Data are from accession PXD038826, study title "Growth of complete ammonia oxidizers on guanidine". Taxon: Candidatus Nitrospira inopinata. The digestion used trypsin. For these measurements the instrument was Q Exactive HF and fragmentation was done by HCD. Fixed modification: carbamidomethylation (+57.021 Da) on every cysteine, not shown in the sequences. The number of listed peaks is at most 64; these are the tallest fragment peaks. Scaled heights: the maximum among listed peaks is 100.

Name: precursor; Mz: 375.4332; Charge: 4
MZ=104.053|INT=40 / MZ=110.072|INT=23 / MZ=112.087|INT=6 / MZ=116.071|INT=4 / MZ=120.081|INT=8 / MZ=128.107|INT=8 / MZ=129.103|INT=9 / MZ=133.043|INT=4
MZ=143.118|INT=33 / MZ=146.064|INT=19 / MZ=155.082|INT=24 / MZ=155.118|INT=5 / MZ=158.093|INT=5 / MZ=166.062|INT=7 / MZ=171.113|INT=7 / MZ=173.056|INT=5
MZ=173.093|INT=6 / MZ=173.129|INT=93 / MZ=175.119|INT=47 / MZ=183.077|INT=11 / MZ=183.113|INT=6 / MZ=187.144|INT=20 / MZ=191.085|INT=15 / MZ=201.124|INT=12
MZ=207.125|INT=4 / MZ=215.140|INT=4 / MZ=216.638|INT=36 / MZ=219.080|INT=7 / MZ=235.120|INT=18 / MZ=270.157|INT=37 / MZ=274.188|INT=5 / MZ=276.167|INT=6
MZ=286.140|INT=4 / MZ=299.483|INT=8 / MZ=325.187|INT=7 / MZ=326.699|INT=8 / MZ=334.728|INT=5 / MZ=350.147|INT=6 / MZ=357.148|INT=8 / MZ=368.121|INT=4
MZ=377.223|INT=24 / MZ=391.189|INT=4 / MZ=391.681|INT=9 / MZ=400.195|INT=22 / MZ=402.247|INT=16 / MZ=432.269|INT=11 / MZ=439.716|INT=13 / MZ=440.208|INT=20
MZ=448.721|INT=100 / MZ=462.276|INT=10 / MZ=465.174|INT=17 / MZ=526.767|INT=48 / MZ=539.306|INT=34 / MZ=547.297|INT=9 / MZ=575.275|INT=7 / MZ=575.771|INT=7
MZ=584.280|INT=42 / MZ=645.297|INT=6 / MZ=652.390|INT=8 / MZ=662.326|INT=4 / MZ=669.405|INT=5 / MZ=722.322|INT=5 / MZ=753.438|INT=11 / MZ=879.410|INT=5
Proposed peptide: MSIDGVPHDDTRR
Conf.: 99%
Other contenders: -
Modifications: none; Formula: C60H99N21O22S; Monoisotopic mass: 1497.6994 Da; Precursor mass error: +2.8 ppm; Matched intensity: 65%; Backbone bonds with an ion: 9 of 12; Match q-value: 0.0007; From protein: Alpha/beta hydrolase (NITINOP_0059, A0A0S4KKT2); Protein positions: 350-362
Explained peaks: [(104.053, "imm M"), (110.072, "imm H"), (112.087, "imm R-17"), (158.093, "y1-17"), (173.056, "DG internal"), (173.129, "SI-28 internal"), (175.119, "y1"), (183.113, "SI-18 internal"), (191.085, "a2"), (201.124, "SI internal"), (207.125, "PH-28 internal"), (216.638, "y3^2+"), (219.080, "b2"), (235.120, "PH internal"), (286.140, "IDG internal"), (299.483, "y7^3+"), (350.147, "PHD internal"), (368.121, "HDD internal"), (391.189, "y6-18^2+"), (391.681, "y6-17^2+"), (400.195, "y6^2+"), (432.269, "y3"), (439.716, "y7-18^2+"), (440.208, "y7-17^2+"), (448.721, "y7^2+"), (465.174, "PHDD internal"), (526.767, "y9^2+"), (547.297, "y4"), (575.275, "y10-18^2+"), (575.771, "y10-17^2+"), (584.280, "y10^2+"), (645.297, "y5-17"), (662.326, "y5"), (722.322, "PHDDTR internal"), (879.410, "y7-17")]